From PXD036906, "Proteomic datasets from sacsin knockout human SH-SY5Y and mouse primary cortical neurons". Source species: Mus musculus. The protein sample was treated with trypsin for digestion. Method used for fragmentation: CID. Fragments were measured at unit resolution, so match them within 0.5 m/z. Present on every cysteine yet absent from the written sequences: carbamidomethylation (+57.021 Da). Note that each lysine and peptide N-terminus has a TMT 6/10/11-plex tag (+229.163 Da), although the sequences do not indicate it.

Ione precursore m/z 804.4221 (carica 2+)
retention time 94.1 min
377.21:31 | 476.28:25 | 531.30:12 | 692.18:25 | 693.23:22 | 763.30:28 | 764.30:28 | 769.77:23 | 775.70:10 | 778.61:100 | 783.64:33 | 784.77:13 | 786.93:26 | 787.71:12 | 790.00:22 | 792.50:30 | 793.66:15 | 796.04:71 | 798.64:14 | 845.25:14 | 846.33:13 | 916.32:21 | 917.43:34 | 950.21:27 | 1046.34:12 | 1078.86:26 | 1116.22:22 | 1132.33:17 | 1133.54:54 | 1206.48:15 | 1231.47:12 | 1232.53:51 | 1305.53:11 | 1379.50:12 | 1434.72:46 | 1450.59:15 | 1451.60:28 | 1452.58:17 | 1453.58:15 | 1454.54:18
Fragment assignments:
m/z 531.30: y4
m/z 845.25: y6 +WQ
m/z 916.32: y7 +A
m/z 1132.33: y9 +SE
m/z 1231.47: y10 +V
m/z 377.21: b1 +F
m/z 476.28: b2 +V
m/z 692.18: b4 +SE
m/z 763.30: b5 +A
Proposed peptide: FVSEAWQQVER 99%
Modifications: only the fixed ones; Chemical formula: C70[13C]4H111N18[15N]O21; Calculated monoisotopic mass: 1606.8306 Da; Error: -0.6 ppm; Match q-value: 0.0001; Neutral mass: 1606.830 Da; Order not shown by the fragments: S3-E4, W6-Q7, Q8-R11